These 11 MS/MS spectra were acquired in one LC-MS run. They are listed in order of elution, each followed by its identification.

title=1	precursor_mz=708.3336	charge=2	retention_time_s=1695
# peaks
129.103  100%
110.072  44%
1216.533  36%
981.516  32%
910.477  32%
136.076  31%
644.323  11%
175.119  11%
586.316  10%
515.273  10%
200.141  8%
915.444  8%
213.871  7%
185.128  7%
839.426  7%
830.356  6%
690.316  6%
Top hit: AKGEDVDDAPWGR - 90%
Chemical formula: C60H90N18O22
Cleavages seen: 5 of 12
Peak identities:
mz,ion
175.12,y1
515.27,y4
586.32,y5
915.44,y8
1216.53,y11
200.14,b2
830.36,b8

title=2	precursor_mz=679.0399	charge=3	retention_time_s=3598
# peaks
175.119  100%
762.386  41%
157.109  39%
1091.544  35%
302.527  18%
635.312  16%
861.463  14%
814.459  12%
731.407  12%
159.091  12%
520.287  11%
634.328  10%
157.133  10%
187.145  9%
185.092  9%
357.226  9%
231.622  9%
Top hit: RSIYNQVTEITTQLGRR - 90%
Chemical formula: C86H147N29O28
Cleavages seen: 7 of 16
Peak identities:
mz,ion
175.12,y1
357.23,b3
520.29,b4
634.33,b5
762.39,b6
861.46,b7
1091.54,b9
157.11,y1-H2O
814.46,y7-NH3

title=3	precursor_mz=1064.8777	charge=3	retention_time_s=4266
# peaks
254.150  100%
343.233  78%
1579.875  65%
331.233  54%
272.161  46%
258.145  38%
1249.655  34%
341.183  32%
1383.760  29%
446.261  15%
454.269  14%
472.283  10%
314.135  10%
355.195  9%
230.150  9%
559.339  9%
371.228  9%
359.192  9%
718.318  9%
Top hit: ITGVTTEEYYEGAAQPVSPRPSNSVLDLAK - 90%
Chemical formula: C140H222N36O49
Cleavages seen: 7 of 29
Peak identities:
mz,ion
331.23,y3
446.26,y4
559.34,y5
1383.76,y13
1579.88,y15
272.16,b3
371.23,b4
254.15,b3-H2O
454.27,b5-H2O
343.23,a4
258.15,int(TGV)
359.19,int(TGVT)

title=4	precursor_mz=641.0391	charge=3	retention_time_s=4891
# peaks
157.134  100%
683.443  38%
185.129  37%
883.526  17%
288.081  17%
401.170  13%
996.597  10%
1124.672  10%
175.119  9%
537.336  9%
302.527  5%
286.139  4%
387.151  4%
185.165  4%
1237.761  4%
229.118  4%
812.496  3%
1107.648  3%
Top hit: AIVDGDLIQLAEPPTLKK - 90%
Chemical formula: C87H149N21O27
Cleavages seen: 7 of 17
Peak identities:
mz,ion
683.44,y6
812.50,y7
883.53,y8
996.60,y9
1124.67,y10
1237.76,y11
185.13,b2
1107.65,y10-NH3
157.13,a2
229.12,int(DL)
286.14,int(GDL)
288.08,int(DGD)
387.15,int(VDGD)
401.17,int(DGDL)
537.34,int(PPTLK)

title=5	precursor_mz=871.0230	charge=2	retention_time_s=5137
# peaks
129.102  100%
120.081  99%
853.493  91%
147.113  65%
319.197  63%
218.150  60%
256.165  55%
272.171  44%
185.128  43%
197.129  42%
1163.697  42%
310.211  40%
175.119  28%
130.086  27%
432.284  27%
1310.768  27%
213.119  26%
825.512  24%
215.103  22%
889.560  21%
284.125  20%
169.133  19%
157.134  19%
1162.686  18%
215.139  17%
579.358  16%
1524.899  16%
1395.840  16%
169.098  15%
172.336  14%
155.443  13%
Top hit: LREAGNLVPVLFLTAK - 90%
Chemical formula: C81H137N21O21
Cleavages seen: 6 of 15
Peak identities:
mz,ion
147.11,y1
218.15,y2
319.20,y3
432.28,y4
579.36,y5
853.49,b8
1162.69,b11
129.10,y1-H2O
130.09,y1-NH3
169.13,int(VP-CO)
197.13,int(VP)
215.14,int(LT)
310.21,int(LVP)
120.08,imm F

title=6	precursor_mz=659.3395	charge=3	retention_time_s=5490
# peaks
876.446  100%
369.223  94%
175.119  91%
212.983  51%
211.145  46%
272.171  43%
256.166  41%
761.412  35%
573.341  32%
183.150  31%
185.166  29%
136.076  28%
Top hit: AALLDMDGTLVDSTAVVER - 90%
Chemical formula: C83H142N22O31S
Cleavages seen: 5 of 18
Peak identities:
mz,ion
175.12,y1
573.34,y5
761.41,y7
876.45,y8
256.17,b3

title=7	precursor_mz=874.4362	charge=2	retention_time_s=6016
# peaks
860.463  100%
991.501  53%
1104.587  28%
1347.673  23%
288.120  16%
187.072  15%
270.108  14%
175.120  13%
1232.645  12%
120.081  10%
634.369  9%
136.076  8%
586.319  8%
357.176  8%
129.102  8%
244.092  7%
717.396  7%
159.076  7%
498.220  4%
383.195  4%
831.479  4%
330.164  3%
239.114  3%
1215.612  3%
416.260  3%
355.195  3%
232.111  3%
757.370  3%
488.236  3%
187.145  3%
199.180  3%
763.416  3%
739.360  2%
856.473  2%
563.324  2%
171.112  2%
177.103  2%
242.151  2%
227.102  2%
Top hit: GETLDQLMPEAFAAVR - 99%
Chemical formula: C76H122N20O25S
Cleavages seen: 12 of 15
Peak identities:
mz,ion
175.12,y1
416.26,y4
563.32,y5
634.37,y6
763.42,y7
860.46,y8
991.50,y9
1104.59,y10
1232.65,y11
1347.67,y12
187.07,b2
288.12,b3
757.37,b7
1215.61,y11-NH3
270.11,b3-H2O
383.20,b4-H2O
498.22,b5-H2O
739.36,b7-H2O
159.08,a2
171.11,int(AV)
227.10,int(PE)
242.15,int(QL)
244.09,int(DQ)
330.16,int(TLD)
357.18,int(LDQ)
120.08,imm F

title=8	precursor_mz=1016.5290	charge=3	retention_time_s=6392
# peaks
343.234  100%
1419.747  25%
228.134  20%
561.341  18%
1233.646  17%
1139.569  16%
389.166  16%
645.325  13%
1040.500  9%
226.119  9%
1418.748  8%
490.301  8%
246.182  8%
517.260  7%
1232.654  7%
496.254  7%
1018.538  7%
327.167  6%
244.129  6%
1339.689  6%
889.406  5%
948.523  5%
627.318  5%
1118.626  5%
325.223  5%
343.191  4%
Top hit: TATDKQEDIVVTLWRPFWANDAFPVK - 85%; alternatively TATDKEQDIVVTLWRPFWANDAFPVK - 5%
More than one sequence is compatible with the scan.
Chemical formula: C142H211N35O40
Cleavages seen: 8 of 25
Peak identities for the first candidate:
mz,ion
246.18,y2
343.23,y3
490.30,y4
561.34,y5
389.17,b4
517.26,b5
645.33,b6
889.41,b8
325.22,y3-H2O
627.32,b6-H2O
244.13,int(DK)
343.19,int(WR)

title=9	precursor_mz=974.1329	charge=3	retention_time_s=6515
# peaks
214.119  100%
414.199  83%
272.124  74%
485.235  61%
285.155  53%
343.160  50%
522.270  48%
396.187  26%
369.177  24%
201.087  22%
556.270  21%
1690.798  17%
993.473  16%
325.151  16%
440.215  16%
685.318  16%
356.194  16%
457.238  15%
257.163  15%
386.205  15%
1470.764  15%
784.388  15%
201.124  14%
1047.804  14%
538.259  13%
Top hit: AAAAEAAEVEVMAPMVATVDEARDFAER - 90%
Chemical formula: C123H198N34O44S2
Cleavages seen: 9 of 27
Peak identities:
mz,ion
522.27,y4
993.47,y8
214.12,b3
285.16,b4
414.20,b5
485.24,b6
556.27,b7
685.32,b8
784.39,b9
396.19,b5-H2O
538.26,b7-H2O
257.16,a4
386.21,a5
457.24,a6
201.09,int(AE)
201.12,int(TV)
272.12,int(AAE)
343.16,int(AAAE)

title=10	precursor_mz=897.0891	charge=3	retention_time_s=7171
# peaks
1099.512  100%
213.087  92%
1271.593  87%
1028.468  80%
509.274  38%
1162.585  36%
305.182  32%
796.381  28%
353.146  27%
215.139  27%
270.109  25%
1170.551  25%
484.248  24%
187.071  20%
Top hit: EGTTIDGATLAEC[+57.0215]VTAAMTDTAGFSAK - 90%
Chemical formula: C111H181N29O44S2
Cleavages seen: 8 of 26
Peak identities:
mz,ion
305.18,y3
509.27,y5
796.38,y8
1028.47,y10
1099.51,y11
1170.55,y12
1271.59,y13
187.07,b2
270.11,b3-H2O
484.25,b5-H2O
215.14,int(TI)

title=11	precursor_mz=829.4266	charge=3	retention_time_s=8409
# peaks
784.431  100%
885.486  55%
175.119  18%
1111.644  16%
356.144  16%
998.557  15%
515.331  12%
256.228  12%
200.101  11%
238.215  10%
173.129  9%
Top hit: MSEPEEIFAAAQALLTPGDLAGVR - 90%
Chemical formula: C109H176N28O36S
Cleavages seen: 6 of 23
Peak identities:
mz,ion
175.12,y1
515.33,y5
784.43,y8
885.49,y9
998.56,y10
1111.64,y11
200.10,int(AQ)
356.14,int(EPE)

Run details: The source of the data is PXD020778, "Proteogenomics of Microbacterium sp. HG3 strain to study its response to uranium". The biological material was derived from Microbacterium sp. Experimental condition: strain: HG3. The proteins had been digested by trypsin. The experiment used Q Exactive HF as its mass spectrometer.